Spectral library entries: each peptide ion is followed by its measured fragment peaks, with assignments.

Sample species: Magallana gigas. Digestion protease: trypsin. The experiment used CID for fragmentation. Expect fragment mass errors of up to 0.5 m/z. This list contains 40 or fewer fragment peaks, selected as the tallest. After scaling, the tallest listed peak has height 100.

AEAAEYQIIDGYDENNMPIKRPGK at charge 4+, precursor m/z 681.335
200.99, 2
472.25, 2 [b5+]
540.38, 1
578.85, 4 [y15+++]
582.11, 3
610.57, 2
616.72, 7
630.51, 2
635.22, 1 [b6+]
642.63, 2 [y11++]
644.43, 2
654.26, 3
659.03, 1
663.72, 2
672.26, 5
673.12, 2
700.17, 8 [y12++]
751.28, 5 [y19+++]
763.26, 5 [b7+]
781.69, 6 [y13++]
794.37, 8 [y20+++]
810.16, 18 [y14++]
818.02, 19 [y21+++]
835.77, 5
840.99, 2
841.71, 100 [b15++ or y22+++]
843.26, 2
844.29, 1
858.34, 2
859.24, 2
867.69, 36 [y15++]
876.37, 8 [b8+]
877.38, 2 [b8+ 13C]
884.65, 3 [y23+++]
904.46, 1
914.89, 2
924.02, 8 [y16++]
924.62, 7
980.78, 4 [y17++]
1162.51, 2
Assignment confidence: very high, 99%